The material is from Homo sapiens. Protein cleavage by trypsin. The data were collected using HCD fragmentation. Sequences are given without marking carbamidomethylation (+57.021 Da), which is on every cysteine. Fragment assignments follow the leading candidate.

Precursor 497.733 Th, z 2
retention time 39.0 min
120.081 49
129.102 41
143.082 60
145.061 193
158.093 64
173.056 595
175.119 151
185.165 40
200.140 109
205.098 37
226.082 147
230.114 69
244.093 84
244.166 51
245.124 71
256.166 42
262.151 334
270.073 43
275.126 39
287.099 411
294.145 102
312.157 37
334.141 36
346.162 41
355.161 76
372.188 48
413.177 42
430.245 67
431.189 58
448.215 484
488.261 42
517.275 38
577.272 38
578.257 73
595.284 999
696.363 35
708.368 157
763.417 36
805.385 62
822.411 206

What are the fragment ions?
175.119	y1
262.151	y2
448.215	y4
595.284	y5
708.368	y6
822.411	y7
173.056	b1
287.099	b2
158.093	y1-NH3
245.124	y2-NH3
431.189	y4-NH3
577.272	y5-H2O
578.257	y5-NH3
805.385	y7-NH3
270.073	b2-NH3
145.061	a1
372.188	a3
205.098	internal FG
334.141	internal FGE
120.081	imm F

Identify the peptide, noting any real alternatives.
[Carbamyl]-ENIFGESR (99%)

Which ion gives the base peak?
Assignment for m/z 595.284: y5, i.e. the last 5 residues (FGESR), charge 1+.

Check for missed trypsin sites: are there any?
There are none.